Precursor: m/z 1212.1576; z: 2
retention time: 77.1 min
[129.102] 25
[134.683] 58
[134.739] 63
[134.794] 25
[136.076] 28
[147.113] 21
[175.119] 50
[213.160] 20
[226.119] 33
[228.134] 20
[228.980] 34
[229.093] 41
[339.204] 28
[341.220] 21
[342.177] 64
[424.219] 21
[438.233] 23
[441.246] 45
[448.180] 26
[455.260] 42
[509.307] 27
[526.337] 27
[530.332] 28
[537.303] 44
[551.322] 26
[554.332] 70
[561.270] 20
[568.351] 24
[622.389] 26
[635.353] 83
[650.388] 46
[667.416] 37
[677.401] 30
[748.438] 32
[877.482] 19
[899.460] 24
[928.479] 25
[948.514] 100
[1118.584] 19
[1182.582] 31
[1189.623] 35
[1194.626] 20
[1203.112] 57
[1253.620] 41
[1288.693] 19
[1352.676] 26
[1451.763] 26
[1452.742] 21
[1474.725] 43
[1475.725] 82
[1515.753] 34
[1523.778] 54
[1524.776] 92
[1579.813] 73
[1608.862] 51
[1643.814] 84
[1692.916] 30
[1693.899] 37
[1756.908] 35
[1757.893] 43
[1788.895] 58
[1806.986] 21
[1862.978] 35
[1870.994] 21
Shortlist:
1. LVNNLLIGAYVASM[Oxidation]AEAFNLGVK - 99%
Chemical formula: C110H179N27O32S
Error: +3.1 ppm
Intensity explained: 46%
Bond coverage: 15 of 22
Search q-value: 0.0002
Measured neutral mass: 2422.301 Da
Assigned peaks:
948.514  y9
1643.814  y16
1579.813  y16-CH4SO
554.332  b5
342.177  internal NNL
650.388  b6-NH3
441.246  b4
537.303  b5-NH3
455.260  internal NNLL
1253.620  y12
667.416  b6
1756.908  y17
1189.623  y12-CH4SO
1515.753  y14
748.438  y7
1182.582  y11
677.401  y6
530.332  y5
136.076  Imm-Y
526.337  a5
1352.676  y13
1451.763  y14-CH4SO
129.102  y1-H2O
147.113  y1
341.220  internal NLL
424.219  b4-NH3
213.160  b2
1118.584  y11-CH4SO
1288.693  y13-CH4SO
877.482  y8

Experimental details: Experimental condition: organism: Metallosphaera javensis and Candidatus Micrarchaeota ARM-1; material: whole cells; treatment: co-culture with symbiont ARM-1. For digestion, trypsin was used. Fragmentation was carried out by HCD, with Orbitrap Exploris 480 as the instrument.